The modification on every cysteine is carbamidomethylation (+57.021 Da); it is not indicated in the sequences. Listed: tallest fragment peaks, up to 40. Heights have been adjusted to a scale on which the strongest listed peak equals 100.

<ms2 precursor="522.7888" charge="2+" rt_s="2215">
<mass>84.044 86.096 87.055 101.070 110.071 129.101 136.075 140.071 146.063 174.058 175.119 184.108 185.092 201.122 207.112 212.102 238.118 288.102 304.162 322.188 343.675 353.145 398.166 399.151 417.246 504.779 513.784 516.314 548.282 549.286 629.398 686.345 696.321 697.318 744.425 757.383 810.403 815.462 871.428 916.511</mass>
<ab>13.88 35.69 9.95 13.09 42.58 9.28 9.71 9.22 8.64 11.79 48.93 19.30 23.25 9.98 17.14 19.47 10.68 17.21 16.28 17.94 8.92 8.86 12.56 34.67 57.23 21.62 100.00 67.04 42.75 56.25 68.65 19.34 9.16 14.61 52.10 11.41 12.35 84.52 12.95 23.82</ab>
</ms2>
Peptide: QTADLVIER - 99%
Chemical formula: C44H77N13O16
Precursor error: +1.8 ppm
Explained intensity: 60%
Bonds covered: 8 of 8
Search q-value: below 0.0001
From protein: Probable ATP-dependent 6-phosphofructokinase (TGME49_240890, A0A125YZ29)
Protein's organism: Toxoplasma gondii
Peak assignments: [(175.12, "y1"), (304.16, "y2"), (417.25, "y3"), (516.31, "y4"), (629.40, "y5"), (744.43, "y6"), (815.46, "y7"), (916.51, "y8"), (212.10, "b2-H2O"), (398.17, "b4-H2O"), (399.15, "b4-NH3"), (101.07, "a1"), (513.78, "precursor-H2O++"), (84.04, "imm E-H2O"), (86.10, "imm L/I")]

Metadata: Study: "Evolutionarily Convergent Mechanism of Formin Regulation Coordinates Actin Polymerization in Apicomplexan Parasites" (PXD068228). Organism: Toxoplasma gondii ME49. The sample: strain: ME49; extract: in-gel tryptic digest. Cleaved with trypsin. Spectra were acquired on Orbitrap Eclipse.